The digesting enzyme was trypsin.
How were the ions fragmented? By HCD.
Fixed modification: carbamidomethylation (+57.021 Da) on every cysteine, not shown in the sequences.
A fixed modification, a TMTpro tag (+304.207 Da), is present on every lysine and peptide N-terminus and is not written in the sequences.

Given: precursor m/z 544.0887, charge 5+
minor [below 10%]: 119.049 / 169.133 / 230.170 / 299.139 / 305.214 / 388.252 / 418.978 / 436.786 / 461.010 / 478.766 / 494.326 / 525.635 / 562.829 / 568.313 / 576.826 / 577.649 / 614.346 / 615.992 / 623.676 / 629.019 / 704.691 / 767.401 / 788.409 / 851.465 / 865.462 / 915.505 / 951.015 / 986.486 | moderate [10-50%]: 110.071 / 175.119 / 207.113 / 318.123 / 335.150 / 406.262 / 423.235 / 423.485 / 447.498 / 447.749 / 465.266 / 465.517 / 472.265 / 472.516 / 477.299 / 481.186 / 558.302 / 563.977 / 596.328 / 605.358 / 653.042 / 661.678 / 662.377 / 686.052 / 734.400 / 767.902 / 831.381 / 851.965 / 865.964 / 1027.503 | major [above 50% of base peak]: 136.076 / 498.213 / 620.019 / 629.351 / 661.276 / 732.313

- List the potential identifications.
  TAQEHDKRDPVVAYYCR [99%]

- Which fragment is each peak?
  732.31 y5, 136.08 Imm-Y, 661.28 y4, 498.21 y3, 629.35 b11³⁺, 831.38 y6, 563.98 b9³⁺, 477.30 b2, 662.38 b12³⁺, 110.07 Imm-H, 406.26 b1, 1027.50 y8, 335.15 y2, 175.12 y1, 596.33 b10³⁺, 686.05 b13³⁺, 318.12 y2-NH3, 605.36 b3, 734.40 b4, 865.96 y11²⁺, 481.19 y3-NH3, 661.68 y13³⁺, 986.49 b6, 577.65 y11³⁺, 704.69 y14³⁺, 305.21 whole tag, 615.99 y12³⁺, 525.64 b8³⁺

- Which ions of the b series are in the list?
  b1, b2, b3, b4, b6, b8, b9, b10, b11, b12 and b13.